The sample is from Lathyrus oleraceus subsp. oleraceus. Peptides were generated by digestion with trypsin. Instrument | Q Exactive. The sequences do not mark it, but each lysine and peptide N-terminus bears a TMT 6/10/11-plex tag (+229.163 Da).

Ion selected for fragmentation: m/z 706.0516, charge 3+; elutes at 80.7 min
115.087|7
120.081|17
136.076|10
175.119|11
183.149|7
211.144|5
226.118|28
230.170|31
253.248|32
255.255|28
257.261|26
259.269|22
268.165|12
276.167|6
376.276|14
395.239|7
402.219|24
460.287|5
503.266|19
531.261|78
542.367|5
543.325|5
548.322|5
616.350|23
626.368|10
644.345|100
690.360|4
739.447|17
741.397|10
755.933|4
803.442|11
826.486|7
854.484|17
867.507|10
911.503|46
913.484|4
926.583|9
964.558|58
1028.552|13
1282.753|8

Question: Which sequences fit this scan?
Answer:
1. GDELPLGIPQLM(+15.99)M(+15.99)ALTR: confident

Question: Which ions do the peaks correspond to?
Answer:
ion	m/z
y1	175.12
y2	276.17
y4	460.29
b2	402.22
b3	531.26
b4	644.35
b5	741.40
b6	854.48
b7	911.50
y5-CH4SO	543.33
y6-CH4SO	690.36
y7-CH4SO	803.44
y9-CH4SO	1028.55
a3	503.27
a4	616.35
a6	826.49
int(LP-CO)	183.15
int(LP)	211.14
int(PQ)	226.12
int(PLG)	268.17
whole tag	230.17

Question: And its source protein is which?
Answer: Oil body-associated protein 1A (KIW84_052913, A0A9D4WRN6, Pisum sativum), residues 152 to 168.

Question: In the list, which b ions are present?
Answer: b2, b3, b4, b5, b6 and b7.

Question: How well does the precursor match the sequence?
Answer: From the calculated m/z, 706.0496, an error of +2.8 ppm follows.